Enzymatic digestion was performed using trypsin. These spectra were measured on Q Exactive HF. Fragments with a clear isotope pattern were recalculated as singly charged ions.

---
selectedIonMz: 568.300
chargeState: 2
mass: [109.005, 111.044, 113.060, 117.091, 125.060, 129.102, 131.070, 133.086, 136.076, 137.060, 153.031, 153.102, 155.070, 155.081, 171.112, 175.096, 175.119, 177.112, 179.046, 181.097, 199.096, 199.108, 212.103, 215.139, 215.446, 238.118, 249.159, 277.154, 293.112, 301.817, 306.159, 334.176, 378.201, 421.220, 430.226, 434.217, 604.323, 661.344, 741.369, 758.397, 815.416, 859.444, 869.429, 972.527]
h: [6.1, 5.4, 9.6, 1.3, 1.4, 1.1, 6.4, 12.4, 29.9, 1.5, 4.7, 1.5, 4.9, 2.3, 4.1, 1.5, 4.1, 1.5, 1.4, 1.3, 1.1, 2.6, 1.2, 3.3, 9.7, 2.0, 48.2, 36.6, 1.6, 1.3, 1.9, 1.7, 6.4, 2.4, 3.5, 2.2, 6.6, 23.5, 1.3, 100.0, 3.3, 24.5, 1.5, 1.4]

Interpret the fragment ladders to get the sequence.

With m/z 568.300 and charge 2+, the precursor has a neutral mass of 1134.585 Da.

Start at 19.018 (water plus a proton) and follow the y series from the C-terminus:
y1 175.119: +156.101 = R
y2 306.159: +131.040 = M
y3 434.217: +128.058 = Q
y5 604.323: +170.106 = a gap consistent with A + V, or G + L/I
y6 661.344: +57.021 = G
y7 758.397: +97.053 = P
y8 859.444: +101.047 = T
y9 972.527: +113.083 = L/I
Step from the final y ion to the whole peptide (MH+): 163.07 = Y

The b ions, taken from the N-terminus, build up from a proton (1.007):
b2 277.154: +276.147 = a gap consistent with L/I + Y
b3 378.201: +101.047 = T

What the steps support is YLTPG[gap 170.106]QMR; they leave the rest open. L stands for leucine or isoleucine, which have the same mass.

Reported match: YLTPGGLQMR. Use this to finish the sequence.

GL weighs 170.106, for the gap of 170.106.
The peptide's calculated mass is 1134.586 Da.

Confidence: confident
Fragment annotation: 175.119 (y1), 306.159 (y2), 434.217 (y3), 604.323 (y5), 661.344 (y6), 758.397 (y7), 859.444 (y8), 430.226 (y8²⁺), 972.527 (y9), 277.154 (b2), 378.201 (b3), 741.369 (y7-NH3), 421.220 (y8-H2O²⁺), 249.159 (a2), 155.081 (internal PG), 171.112 (internal GL), 181.097 (internal TP-H2O), 199.108 (internal TP), 212.103 (internal PGG), 215.139 (internal LT), 136.076 (immonium Y)